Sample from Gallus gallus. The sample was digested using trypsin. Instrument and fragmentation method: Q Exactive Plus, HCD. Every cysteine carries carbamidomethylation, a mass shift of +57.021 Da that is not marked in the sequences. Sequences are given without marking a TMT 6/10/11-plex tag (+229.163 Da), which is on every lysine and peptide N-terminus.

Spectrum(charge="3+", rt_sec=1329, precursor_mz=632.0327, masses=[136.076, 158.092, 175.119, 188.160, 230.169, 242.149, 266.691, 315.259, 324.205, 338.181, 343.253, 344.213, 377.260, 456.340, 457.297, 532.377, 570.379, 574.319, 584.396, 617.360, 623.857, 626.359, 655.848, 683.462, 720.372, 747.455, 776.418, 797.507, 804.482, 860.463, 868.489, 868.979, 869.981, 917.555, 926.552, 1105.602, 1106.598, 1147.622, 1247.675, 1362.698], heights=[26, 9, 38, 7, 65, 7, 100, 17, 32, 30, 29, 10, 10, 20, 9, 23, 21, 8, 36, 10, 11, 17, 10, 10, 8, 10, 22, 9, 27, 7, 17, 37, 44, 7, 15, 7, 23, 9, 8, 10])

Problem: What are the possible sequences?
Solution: LLQYGINTDDKR
Estimated probability: 0.99
Alternative assignments: nothing close

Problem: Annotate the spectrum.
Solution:
136.08,immonium Y
158.09,y1-NH3
175.12,y1
230.17,tag ion
242.15,LQ internal
266.69,y2++
315.26,a1
324.21,y3++
343.25,b1
456.34,b2
532.38,y2
574.32,y8++
584.40,b3
626.36,precursor-NH3+++
655.85,y9++
747.46,b4
776.42,y11++
804.48,b5
917.56,b6
1147.62,y8
1247.68,b9
1362.70,b10

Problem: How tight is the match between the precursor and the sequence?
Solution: Expected m/z 632.0315; deviation +2.0 ppm.